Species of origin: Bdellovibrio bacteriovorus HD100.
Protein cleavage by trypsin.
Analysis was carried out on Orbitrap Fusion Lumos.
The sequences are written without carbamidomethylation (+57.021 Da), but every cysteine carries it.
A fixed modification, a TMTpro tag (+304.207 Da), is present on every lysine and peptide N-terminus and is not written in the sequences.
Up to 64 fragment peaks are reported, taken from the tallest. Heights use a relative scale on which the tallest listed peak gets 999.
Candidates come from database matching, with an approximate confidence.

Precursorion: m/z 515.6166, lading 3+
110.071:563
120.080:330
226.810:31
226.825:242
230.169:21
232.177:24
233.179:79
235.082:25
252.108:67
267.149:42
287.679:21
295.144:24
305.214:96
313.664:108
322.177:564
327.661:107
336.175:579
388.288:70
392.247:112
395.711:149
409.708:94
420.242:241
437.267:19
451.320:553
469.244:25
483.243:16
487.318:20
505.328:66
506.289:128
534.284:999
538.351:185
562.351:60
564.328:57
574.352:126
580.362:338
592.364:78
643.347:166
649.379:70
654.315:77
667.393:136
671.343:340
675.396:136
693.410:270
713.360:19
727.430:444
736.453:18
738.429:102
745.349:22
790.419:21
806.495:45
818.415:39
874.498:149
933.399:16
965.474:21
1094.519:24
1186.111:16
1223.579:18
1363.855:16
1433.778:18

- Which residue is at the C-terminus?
  Lysine, written K.

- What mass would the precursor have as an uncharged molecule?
  Neutral mass = 3 × (m/z − 1.00728) = 1543.828 Da.

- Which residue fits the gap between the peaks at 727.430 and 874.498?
  The gap amounts to 147.068; the matching residue is phenylalanine (F) at residue mass 147.068.

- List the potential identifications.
  DNHFFEK
How sure: 0.99
Could also be: none found

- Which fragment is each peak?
  110.071	H immonium
120.080	F immonium
252.108	internal NH
267.149	internal FF-CO
295.144	internal FF
305.214	tag ion
327.661	b_3-NH3^2
336.175	b_3^2
392.247	a_1
409.708	b_4^2
420.242	b_1
451.320	y_1
483.243	b_5^2
534.284	b_2
562.351	y_2-H2O
580.362	y_2
643.347	a_3
654.315	b_3-NH3
671.343	b_3
727.430	y_3
790.419	a_4
818.415	b_4
874.498	y_4
965.474	b_5
1094.519	b_6

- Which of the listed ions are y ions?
  y1, y2, y3 and y4.

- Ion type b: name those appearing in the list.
  b1, b2, b3, b4, b5 and b6.